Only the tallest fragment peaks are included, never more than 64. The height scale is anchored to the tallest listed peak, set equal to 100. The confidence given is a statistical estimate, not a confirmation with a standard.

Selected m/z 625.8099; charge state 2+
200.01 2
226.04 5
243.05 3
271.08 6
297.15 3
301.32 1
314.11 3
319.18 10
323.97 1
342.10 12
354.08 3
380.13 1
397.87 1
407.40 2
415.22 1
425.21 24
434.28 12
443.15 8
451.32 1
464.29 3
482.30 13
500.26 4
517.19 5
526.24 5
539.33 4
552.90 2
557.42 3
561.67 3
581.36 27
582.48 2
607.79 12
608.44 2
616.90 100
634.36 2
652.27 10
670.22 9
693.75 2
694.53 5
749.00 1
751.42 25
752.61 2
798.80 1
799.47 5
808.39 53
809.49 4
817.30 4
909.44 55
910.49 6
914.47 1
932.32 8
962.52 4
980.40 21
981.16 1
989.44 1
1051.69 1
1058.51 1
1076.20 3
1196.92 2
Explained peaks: 243.05 a4, 271.08 b4, 314.11 a5, 319.18 y3, 342.10 b5, 425.21 b6-18, 434.28 y4, 443.15 b6, 482.30 b7-18, 500.26 b7, 517.19 y11-18^2, 526.24 y11^2, 539.33 b8-18, 552.90 y12-18^2, 557.42 b8, 561.67 y12^2, 581.36 y5, 582.48 y5 iso1, 616.90 prec-18^2, 652.27 b9-18, 670.22 b9, 694.53 y6, 751.42 y7, 752.61 y7 iso1, 799.47 b10-18, 808.39 y8, 809.49 y8 iso1, 817.30 b10, 909.44 y9, 910.49 y9 iso1, 932.32 b11, 962.52 y10-18, 980.40 y10, 989.44 b12
Assignment: AGAAATGGLFDGSR
Estimated probability: 99%
Chemical formula: C52H83N17O19; Calculated monoisotopic mass: 1249.6051 Da; Matched intensity: 90%; Bonds covered: 11 of 13; Neutral mass: 1249.605 Da; Stretches of unproven order: A1-G2, S13-R14

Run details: This one is from Nephila pilipes. Proteins were digested with trypsin. Recorded on LTQ Orbitrap. Fragment masses are of low resolution, good to about 0.5 m/z.